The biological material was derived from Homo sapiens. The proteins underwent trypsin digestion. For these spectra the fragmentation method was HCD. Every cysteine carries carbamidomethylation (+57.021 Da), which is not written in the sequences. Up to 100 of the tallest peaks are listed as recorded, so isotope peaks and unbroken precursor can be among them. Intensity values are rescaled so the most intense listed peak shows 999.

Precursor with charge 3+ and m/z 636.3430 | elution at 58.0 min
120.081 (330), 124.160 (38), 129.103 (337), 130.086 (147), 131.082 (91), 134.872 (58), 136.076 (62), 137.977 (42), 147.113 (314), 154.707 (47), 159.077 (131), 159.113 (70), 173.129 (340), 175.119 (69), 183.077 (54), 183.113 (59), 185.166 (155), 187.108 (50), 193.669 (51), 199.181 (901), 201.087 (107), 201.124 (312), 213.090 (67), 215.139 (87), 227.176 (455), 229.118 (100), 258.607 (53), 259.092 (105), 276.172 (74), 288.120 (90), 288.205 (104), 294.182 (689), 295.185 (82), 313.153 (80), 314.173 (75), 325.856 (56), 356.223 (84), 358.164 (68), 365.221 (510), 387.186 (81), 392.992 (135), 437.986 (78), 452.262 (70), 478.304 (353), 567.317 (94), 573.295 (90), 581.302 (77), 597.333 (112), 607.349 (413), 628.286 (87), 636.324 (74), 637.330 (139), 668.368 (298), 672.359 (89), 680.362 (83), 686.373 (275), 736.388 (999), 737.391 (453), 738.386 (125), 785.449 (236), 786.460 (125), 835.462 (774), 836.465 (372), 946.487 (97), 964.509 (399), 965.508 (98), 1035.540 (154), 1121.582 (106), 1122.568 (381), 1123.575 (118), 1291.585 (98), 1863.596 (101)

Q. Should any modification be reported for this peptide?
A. Yep: deamidation on Q11.

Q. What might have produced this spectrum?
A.
* LLEATSAVSAQ[Deamidated]VEELAFK (strong, 90%)

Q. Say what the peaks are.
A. 120.081: Imm-F; 129.103: y1-H2O; 130.086: y1-NH3; 131.082: int(SA-CO); 147.113: y1; 159.077: int(SA); 159.113: int(VS-CO); 183.077: int(EA-H2O); 183.113: y3 2+; 187.108: int(VS); 199.181: a2; 201.087: int(EA); 201.124: int(Q[Deamidated]V-CO); 227.176: b2; 229.118: int(Q[Deamidated]V); 259.092: int(EE); 276.172: y2-H2O; 288.120: int(SAQ[Deamidated]); 294.182: y2; 295.185: y2 isotope; 314.173: int(LEA); 356.223: b3; 358.164: int(Q[Deamidated]VE); 365.221: y3; 387.186: int(VSAQ[Deamidated]); 478.304: y4; 597.333: b6-H2O; 607.349: y5; 668.368: b7-H2O; 686.373: b7; 736.388: y6; 737.391: y6 isotope; 785.449: b8; 835.462: y7; 836.465: y7 isotope; 946.487: y8-H2O; 964.509: y8; 965.508: y8 isotope; 1035.540: y9; 1122.568: y10; 1123.575: y10 isotope

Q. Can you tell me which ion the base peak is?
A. The annotation at m/z 736.388 is y6, which stands for the last 6 residues (EELAFK), charge 1+.

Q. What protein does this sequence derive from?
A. Renal cancer differentiation gene 1 protein (C4orf46, Q504U0), residues 70 to 87.

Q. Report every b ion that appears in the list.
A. b2, b3, b7 and b8.

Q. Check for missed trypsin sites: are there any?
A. Missed cleavages: none.